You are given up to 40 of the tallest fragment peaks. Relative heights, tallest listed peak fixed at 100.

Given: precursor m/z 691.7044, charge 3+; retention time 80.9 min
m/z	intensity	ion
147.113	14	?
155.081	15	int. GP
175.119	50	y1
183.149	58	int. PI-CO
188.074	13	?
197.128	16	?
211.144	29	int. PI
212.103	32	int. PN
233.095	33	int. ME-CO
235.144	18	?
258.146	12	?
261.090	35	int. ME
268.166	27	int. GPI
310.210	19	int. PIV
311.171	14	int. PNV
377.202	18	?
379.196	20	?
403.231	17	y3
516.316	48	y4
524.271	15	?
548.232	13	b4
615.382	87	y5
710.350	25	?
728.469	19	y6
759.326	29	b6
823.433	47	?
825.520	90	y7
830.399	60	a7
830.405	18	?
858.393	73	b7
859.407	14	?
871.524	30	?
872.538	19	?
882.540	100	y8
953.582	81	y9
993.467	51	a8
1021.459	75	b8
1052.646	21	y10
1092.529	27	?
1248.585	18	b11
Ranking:
  MMERPNVYVAGPIVLVER: 99%
PTMs: none
Elemental formula: C92H153N25O25S2
Mass error: +0.1 ppm
Explained intensity: 78%
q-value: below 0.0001
Species: Priestia megaterium
Precursor neutral mass: 2072.091 Da

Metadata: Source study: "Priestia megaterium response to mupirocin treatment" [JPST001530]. The sample derives from Priestia megaterium NBRC 15308 = ATCC 14581. Sample details: strain: NBRC 15308 (ATCC 14581). Digestion was done with trypsin. MS instrument: Q Exactive.